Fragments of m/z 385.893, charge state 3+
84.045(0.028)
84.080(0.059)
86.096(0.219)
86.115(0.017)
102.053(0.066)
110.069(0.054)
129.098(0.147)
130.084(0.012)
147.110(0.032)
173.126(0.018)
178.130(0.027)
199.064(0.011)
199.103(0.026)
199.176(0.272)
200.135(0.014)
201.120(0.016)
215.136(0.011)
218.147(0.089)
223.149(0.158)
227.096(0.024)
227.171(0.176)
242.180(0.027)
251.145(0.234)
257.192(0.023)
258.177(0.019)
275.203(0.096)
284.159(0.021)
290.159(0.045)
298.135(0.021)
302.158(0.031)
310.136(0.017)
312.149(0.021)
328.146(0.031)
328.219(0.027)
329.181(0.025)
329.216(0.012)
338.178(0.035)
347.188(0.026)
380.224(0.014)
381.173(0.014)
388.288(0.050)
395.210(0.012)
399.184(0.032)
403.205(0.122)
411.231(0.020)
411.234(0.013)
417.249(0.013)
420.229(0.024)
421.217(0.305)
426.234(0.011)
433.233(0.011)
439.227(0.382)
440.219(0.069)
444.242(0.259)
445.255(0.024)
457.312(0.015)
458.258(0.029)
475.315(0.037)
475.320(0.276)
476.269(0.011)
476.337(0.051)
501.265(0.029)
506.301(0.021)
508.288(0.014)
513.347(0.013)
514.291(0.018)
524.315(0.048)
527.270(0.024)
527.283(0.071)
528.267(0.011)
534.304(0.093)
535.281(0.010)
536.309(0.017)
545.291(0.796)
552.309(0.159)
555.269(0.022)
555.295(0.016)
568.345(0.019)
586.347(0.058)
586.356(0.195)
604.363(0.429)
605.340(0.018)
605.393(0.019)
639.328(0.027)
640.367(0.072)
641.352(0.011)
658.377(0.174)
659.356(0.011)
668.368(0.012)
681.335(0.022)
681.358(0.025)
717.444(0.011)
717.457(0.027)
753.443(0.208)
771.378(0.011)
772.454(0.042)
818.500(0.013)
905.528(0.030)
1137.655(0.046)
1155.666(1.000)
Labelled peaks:
| m/z | ion |
|---|---|
| 84.080 | Imm-K-NH3 |
| 86.096 | Imm-L/I |
| 102.053 | Imm-E |
| 110.069 | Imm-H |
| 130.084 | y1-NH3 |
| 147.110 | y1 |
| 223.149 | a2 |
| 251.145 | b2 |
| 258.177 | y2-NH3 |
| 275.203 | y2 |
| 329.216 | int(SLK) |
| 338.178 | b3 |
| 380.224 | prec-NH3 3+ |
| 388.288 | y3 |
| 411.231 | a4 |
| 421.217 | b4-H2O |
| 439.227 | b4 |
| 457.312 | y4-H2O |
| 458.258 | int(ESLK) |
| 475.320 | y4 |
| 524.315 | a5 |
| 534.304 | b5-H2O |
| 552.309 | b5 |
| 586.356 | y5-H2O |
| 604.363 | y5 |
| 681.358 | b6 |
| 717.457 | y6 |
| 818.500 | y7 |
| 905.528 | y8 |
| 1155.666 | prec |
Interpretation: HISTIESLKK 0.99
Mods: none; Formula: C51H90N14O16; Calculated monoisotopic mass: 1154.6659 Da; Intensity explained: 52%; Bond coverage: 8 of 9; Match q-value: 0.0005; Residues whose order the peaks leave open: H1-I2

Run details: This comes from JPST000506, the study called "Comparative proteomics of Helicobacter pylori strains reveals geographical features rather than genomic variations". The sample: organism: Helicobacter pylori. Digestion was done with trypsin.